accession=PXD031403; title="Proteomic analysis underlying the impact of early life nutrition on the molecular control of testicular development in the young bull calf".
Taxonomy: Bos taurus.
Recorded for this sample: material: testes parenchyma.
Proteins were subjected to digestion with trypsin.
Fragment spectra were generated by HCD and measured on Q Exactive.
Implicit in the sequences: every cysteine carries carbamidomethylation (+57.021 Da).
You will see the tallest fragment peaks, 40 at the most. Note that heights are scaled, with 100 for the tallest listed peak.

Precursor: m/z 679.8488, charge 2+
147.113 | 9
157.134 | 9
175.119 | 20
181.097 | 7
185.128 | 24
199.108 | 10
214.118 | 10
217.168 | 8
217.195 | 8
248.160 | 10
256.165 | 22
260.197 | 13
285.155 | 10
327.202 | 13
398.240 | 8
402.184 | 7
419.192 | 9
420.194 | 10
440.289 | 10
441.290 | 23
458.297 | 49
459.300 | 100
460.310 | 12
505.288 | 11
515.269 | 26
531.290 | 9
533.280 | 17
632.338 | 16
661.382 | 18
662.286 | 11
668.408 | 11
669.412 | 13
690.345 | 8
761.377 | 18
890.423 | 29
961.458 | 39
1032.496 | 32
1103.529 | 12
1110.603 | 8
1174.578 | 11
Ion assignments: 175.119 (y1); 531.290 (y5); 632.338 (y6); 761.377 (y7); 890.423 (y8); 961.458 (y9); 1032.496 (y10); 1103.529 (y11); 1174.578 (y12); 185.128 (b2); 256.165 (b3); 327.202 (b4); 398.240 (b5); 157.134 (a2); 214.118 (int. AAA); 285.155 (int. AAAA)
Best hit: LAAAAAEETATSPR (prob. 99%)
Modifications: none; Molecular formula: C56H95N17O22; Theoretical neutral mass: 1357.6838 Da; Precursor mass error: -0.5 ppm; Matched intensity: 41%; Bonds covered: 9 of 13; Species: Bos taurus; Stretches of unproven order: L1-A2, A10-P13